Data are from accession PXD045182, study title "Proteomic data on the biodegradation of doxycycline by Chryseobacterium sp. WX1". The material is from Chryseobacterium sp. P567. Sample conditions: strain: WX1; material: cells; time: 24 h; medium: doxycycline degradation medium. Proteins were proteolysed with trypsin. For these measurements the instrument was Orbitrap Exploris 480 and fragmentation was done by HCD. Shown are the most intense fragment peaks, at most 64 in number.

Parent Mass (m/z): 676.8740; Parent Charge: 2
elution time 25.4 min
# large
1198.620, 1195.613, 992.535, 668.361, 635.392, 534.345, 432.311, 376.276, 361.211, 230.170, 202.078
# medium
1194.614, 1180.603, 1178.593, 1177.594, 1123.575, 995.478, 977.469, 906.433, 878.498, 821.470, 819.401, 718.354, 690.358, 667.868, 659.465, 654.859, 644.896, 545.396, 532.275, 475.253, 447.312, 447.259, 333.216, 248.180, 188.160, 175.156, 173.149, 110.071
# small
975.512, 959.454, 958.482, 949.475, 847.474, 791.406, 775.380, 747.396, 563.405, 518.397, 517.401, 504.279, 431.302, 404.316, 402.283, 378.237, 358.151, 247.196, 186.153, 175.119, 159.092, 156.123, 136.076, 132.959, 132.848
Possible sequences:
  (tmt)-MNGWTSAK(tmt) (prob. 0.99)
Formula: C54[13C]8H99N13[15N]2O16S; Calculated mass: 1351.7324 Da; Share of listed intensity explained: 58%; Bond coverage: 7 of 7; Measured neutral mass: 1351.733 Da
Fragment assignments: y1 +K(tmt) at 376.28, y2 +A at 447.31, y3 +S at 534.35, y4 +T at 635.39, y5 +W at 821.47, y6 +G at 878.50, y7 +N at 992.54, b1 +(tmt)-M at 361.21, b2 +N at 475.25, b3 +G at 532.28, b4 +W at 718.35, b5 +T at 819.40, b6 +S at 906.43, b7 +A at 977.47, y7-17 at 975.51, b7-18 at 959.45, a1 at 333.22, a2 at 447.26, a3 at 504.28, a4 at 690.36, a5 at 791.41, a7 at 949.48, p-18^2 at 667.87, p-17^2 at 668.36, int. NGW at 358.15, W immonium at 159.09, intact tag at 230.17